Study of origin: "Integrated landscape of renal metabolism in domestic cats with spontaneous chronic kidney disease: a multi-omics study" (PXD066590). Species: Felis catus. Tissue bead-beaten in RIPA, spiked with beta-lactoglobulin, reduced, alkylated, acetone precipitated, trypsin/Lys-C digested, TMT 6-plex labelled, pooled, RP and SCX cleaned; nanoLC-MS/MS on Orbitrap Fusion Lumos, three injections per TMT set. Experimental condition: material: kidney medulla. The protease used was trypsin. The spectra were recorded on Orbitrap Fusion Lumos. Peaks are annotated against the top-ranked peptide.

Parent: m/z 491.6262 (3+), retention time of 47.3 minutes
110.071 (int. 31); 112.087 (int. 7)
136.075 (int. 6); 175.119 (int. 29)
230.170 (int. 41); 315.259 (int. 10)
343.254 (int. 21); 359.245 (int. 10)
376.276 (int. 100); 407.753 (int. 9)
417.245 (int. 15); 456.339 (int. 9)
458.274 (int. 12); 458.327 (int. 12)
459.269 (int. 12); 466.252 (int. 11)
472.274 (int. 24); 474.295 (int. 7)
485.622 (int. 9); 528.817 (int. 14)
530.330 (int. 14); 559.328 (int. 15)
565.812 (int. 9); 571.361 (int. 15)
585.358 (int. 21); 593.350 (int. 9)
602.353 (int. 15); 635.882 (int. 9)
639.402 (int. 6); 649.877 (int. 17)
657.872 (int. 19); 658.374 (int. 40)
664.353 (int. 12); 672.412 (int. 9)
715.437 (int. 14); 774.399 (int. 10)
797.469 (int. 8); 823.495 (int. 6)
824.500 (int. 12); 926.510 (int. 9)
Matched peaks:
175.119	y1
417.245	y3
530.330	y4
774.399	y6
565.812	y9++
343.254	b1
456.339	b2
407.753	b5++
472.274	b6++
528.817	b7++
585.358	b8++
649.877	b9++
797.469	b5-NH3
926.510	b6-NH3
315.259	a1
485.622	parent-H2O+++
112.087	imm(R-NH3)
230.170	intact tag
Top hit: [TMT6plex]-IISRDEILER
ID confidence: 99%
Alternative assignments: -
Modifications: a TMT 6/10/11-plex tag on the N-terminus
Chemical formula: C61[13C]4H114N17[15N]O20
Intensity explained: 42%
Bond coverage: 8 of 9